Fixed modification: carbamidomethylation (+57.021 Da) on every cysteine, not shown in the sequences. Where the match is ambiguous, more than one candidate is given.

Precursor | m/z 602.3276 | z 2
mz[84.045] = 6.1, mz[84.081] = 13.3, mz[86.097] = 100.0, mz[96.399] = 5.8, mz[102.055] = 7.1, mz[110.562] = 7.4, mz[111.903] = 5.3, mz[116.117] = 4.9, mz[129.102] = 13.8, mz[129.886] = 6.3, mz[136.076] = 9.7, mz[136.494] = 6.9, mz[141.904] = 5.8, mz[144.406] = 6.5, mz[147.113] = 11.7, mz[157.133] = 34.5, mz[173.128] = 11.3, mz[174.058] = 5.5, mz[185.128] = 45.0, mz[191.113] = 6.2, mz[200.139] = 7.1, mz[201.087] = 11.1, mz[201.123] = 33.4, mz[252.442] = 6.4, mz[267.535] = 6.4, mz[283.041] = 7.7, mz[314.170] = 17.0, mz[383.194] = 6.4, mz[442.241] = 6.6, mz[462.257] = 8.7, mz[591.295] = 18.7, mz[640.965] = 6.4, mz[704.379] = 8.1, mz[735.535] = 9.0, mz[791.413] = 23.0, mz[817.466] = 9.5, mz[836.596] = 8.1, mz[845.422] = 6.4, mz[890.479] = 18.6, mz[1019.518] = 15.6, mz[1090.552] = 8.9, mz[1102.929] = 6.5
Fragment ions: 147.11: y1 +K, 462.26: y4 +DSI, 591.30: y5 +E, 704.38: y6 +I, 791.41: y7 +S, 890.48: y8 +V, 1019.52: y9 +E, 1090.55: y10 +A, 185.13: b2 +IA, 314.17: b3 +E, 129.10: y1-18, 157.13: a2, 173.13: internal-SI-28, 201.09: internal-AE, 201.12: internal-SI, 84.05: Imm-E-18, 84.08: Imm-K-17, 86.10: Imm-L/I, 102.06: Imm-E
ID: IAEVSIEDSIK
Confidence: confident, 99%
PTMs: none
Molecular formula: C52H90N12O20
Error: +1.0 ppm
Share of listed intensity explained: 72%
Bonds covered: 8 of 10
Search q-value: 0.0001
Protein match: Annexin (ANXA6, A0A671U3G9)
Protein positions: 218-228
Organism: Sparus aurata
Observed mass: 1202.641 Da

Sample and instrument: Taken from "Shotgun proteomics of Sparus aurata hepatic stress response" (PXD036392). In terms of species, the sample is from Sparus aurata. Sample details: material: liver; trial: overcrowding; time: 54 days. enzyme=trypsin. Acquisition was done on Q Exactive.